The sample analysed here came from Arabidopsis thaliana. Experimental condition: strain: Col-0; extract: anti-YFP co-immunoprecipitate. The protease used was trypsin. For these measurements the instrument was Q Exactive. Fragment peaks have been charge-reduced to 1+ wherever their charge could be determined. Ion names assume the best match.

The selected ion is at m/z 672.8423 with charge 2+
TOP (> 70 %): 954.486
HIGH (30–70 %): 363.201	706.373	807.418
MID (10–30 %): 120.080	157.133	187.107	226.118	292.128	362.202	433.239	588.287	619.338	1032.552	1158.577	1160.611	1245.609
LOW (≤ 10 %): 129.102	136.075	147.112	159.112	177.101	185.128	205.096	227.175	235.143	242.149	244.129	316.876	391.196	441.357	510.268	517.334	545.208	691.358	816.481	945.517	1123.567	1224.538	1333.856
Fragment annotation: y1 (147.112) | y3 (362.202) | y4 (433.239) | y6 (619.338) | y7 (706.373) | y8 (807.418) | y9 (954.486) | y11 (1158.577) | y12 (1245.609) | b2 (187.107) | b3 (244.129) | b4 (391.196) | y1-18 (129.102) | b3-18 (226.118) | a2 (159.112) | a4 (363.201) | internal-GF-28 (177.101) | internal-GF (205.096) | internal-SGF (292.128) | imm. F (120.080)
Ranking:
  VSGFFTSSVANTK (99%)
Error: -1.5 ppm | Explained intensity: 77% | Bond coverage: 10 of 12 | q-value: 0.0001 | Order not shown by the fragments: S8-V9, N11-T12